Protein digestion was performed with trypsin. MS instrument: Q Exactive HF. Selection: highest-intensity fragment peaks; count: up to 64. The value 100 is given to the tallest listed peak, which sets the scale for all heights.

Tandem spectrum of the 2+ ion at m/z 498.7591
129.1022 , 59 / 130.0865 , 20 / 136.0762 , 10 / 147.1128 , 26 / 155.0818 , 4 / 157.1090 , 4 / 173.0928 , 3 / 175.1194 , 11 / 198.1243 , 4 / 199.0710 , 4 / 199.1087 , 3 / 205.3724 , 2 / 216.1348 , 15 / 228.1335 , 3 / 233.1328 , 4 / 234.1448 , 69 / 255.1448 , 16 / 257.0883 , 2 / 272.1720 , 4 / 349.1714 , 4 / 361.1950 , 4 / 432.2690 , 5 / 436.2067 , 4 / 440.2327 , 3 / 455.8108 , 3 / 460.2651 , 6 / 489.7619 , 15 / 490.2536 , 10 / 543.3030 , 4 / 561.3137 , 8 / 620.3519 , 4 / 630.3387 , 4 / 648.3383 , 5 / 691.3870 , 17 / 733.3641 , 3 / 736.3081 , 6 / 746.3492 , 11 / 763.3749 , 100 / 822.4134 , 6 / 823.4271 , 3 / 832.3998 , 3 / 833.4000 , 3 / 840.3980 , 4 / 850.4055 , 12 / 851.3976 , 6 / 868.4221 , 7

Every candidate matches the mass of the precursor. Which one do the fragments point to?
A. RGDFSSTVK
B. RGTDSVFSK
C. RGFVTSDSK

C
Matching b and y ions: 3 for A, 5 for B and 11 for C.

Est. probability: 0.99
Fragment ions: 129.1022 (y1-H2O), 130.0865 (y1-NH3), 147.1128 (y1), 216.1348 (y2-H2O), 234.1448 (y2), 349.1714 (y3), 361.1950 (b3), 432.2690 (a4), 436.2067 (y4), 460.2651 (b4), 489.7619 (precursor-H2O++), 490.2536 (precursor-NH3++), 543.3030 (b5-H2O), 561.3137 (b5), 620.3519 (a6), 630.3387 (b6-H2O), 648.3383 (b6), 746.3492 (b7-NH3), 763.3749 (b7), 822.4134 (a8), 832.3998 (b8-H2O), 833.4000 (b8-H2O isotope), 840.3980 (y8), 850.4055 (b8)